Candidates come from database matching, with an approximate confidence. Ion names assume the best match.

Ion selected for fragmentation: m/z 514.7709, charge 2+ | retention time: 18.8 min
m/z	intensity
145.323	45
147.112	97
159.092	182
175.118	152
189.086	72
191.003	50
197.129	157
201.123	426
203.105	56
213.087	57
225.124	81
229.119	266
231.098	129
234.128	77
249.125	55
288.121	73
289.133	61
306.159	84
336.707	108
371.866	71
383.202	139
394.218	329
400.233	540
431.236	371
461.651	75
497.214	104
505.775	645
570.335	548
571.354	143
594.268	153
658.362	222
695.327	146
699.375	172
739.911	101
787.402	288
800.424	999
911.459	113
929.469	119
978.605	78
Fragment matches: 175.118 (y1); 201.123 (a2); 213.087 (internal-ET-H2O); 229.119 (b2); 231.098 (internal-ET); 383.202 (y3-NH3); 400.233 (y3); 505.775 (precursor-H2O 2+); 570.335 (y5); 699.375 (y6); 800.424 (y7); 911.459 (y8-H2O); 929.469 (y8)
Suggested sequence: VETEGLPQR
ID confidence: 0.99
PTMs: none
Calculated monoisotopic mass: 1027.5298 Da
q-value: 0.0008
Residues the ladder does not order: G5-L6, P7-Q8

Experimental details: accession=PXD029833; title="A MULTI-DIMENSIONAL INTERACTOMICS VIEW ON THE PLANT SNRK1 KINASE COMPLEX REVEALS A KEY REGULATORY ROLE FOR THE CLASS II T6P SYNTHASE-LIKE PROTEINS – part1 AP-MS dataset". Sample: Arabidopsis thaliana. Cleavage enzyme: trypsin.